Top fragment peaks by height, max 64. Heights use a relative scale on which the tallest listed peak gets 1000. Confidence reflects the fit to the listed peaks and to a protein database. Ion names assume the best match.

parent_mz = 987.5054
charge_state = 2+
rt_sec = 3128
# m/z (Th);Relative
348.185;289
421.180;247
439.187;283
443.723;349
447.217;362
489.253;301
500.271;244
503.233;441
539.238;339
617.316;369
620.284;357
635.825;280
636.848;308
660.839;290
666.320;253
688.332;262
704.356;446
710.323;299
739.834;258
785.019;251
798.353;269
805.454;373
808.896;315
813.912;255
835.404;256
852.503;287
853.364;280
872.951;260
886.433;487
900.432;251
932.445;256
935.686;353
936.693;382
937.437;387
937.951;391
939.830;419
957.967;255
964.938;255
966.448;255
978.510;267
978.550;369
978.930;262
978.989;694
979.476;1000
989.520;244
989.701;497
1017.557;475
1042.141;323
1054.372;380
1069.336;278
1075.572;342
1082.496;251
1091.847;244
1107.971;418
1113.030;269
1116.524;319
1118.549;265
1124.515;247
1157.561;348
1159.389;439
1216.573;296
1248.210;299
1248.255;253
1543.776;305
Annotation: 348.185 = y4, 421.180 = b4-H2O, 439.187 = b4, 500.271 = y10-H2O 2+, 635.825 = b12 2+, 666.320 = b6, 704.356 = y7, 813.912 = b15 2+, 900.432 = b8, 978.510 = precursor-H2O 2+, 978.989 = precursor-NH3 2+, 1017.557 = y10, 1157.561 = b11
Proposed sequence: ATEHLNSFGSILNEIGSGK (0.90)
Modified residues: none; Chemical formula: C85H136N24O30; Backbone bonds with an ion: 7 of 18; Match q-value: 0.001; Organism: Candidatus Lokiarchaeum; Neutral mass: 1972.996 Da; Order not fixed by the main ion series: A1-H4, L5-N6, S7-F8, S10-I11, N13-I15, G16-K19

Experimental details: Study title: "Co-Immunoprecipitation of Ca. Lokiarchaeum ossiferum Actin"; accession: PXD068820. Taxon: Candidatus Lokiarchaeum ossiferum. Enzyme used for proteolysis: trypsin. Acquired on timsTOF HT.